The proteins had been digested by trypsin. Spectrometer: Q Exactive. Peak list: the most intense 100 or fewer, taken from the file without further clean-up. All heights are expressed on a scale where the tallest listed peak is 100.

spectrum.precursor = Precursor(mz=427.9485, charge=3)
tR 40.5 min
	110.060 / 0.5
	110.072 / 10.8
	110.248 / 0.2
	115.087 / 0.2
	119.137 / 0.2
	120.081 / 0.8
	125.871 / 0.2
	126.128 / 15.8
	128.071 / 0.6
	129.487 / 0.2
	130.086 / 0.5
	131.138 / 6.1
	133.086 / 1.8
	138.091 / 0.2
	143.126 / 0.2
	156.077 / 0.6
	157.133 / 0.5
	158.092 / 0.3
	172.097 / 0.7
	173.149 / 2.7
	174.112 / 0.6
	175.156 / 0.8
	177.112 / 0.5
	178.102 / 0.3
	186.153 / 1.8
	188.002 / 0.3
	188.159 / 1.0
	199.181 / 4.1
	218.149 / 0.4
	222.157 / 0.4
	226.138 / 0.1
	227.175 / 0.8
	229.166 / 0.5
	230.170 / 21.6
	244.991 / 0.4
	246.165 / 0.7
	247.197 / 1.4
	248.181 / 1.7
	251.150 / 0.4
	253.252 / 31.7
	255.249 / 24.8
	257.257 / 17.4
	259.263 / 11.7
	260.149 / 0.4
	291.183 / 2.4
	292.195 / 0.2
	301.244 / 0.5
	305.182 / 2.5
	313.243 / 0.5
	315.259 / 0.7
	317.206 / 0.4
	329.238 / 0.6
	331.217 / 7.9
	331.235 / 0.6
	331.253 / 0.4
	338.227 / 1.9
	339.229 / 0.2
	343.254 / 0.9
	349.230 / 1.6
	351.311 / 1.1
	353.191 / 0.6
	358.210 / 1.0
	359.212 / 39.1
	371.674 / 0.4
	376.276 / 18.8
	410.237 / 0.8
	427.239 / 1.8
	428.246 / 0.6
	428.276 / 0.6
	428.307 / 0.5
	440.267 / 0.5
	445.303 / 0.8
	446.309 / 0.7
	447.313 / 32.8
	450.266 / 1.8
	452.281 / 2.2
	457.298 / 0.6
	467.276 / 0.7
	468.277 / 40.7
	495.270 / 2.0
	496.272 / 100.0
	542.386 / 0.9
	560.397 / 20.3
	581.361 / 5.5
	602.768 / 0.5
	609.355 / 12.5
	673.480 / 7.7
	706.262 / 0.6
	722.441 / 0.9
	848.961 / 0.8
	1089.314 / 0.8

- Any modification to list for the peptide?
  Yes: a TMT 6/10/11-plex tag on the N-terminus and a TMT 6/10/11-plex tag on K7.

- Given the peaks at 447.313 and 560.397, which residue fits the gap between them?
  The spacing of 113.084 matches leucine or isoleucine (L/I), whose residue mass is 113.084.

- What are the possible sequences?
  [TMT6plex]-EHILLAK[TMT6plex]
Confidence: near certain, 99%
Competing matches: -

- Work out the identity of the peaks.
  H immonium at 110.072, reporter ion at 126.128, reporter ion at 131.138, IL-CO internal at 199.181, IL internal at 227.175, cleaved tag at 230.170, HI internal at 251.150, b3++ at 305.182, a1 at 331.217, b1 at 359.212, y1 at 376.276, y2 at 447.313, a2 at 468.277, b2 at 496.272, y3-H2O at 542.386, y3 at 560.397, a3 at 581.361, b3 at 609.355, y4 at 673.480, b4 at 722.441